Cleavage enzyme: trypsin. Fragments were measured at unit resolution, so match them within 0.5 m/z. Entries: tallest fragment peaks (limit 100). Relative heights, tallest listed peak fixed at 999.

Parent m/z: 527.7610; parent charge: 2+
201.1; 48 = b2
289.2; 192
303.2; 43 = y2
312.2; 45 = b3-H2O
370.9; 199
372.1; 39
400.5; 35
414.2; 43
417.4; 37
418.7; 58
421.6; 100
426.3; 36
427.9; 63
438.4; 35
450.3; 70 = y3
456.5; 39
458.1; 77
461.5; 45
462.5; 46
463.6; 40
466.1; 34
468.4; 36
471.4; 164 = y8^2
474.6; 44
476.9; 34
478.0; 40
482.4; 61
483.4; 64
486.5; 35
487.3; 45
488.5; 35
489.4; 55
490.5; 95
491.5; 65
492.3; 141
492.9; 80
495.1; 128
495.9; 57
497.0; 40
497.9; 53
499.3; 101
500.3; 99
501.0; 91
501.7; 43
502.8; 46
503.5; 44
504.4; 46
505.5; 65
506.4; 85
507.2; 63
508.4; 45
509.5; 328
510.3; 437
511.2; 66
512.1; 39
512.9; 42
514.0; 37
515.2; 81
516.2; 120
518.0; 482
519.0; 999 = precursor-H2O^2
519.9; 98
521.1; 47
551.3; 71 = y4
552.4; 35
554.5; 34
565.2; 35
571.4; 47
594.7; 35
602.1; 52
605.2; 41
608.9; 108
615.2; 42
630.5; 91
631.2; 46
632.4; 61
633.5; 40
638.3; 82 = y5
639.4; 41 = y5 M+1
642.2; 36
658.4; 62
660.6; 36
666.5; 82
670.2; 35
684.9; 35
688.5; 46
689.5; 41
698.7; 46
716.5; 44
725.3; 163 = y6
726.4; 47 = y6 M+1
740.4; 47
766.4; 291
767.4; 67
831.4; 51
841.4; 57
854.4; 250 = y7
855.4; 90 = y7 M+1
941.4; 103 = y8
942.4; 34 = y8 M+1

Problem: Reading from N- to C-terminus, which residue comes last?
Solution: Arginine, i.e. R.

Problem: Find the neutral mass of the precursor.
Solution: Multiplying (m/z − 1.00728) by 2 gives a neutral mass of 1053.507 Da.

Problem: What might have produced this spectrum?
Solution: LSESSTFQR (0.99)

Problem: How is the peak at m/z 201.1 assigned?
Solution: That peak, m/z 201.1, is b2: the first 2 residues (LS), charge 1+.

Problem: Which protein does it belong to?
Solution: Transmembrane protein 135 N-terminal domain-containing protein (A0A8W8J869), residues 215 to 223; the same sequence is also encoded elsewhere (other genes: 3).

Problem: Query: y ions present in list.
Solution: y2, y3, y4, y5, y6, y7 and y8.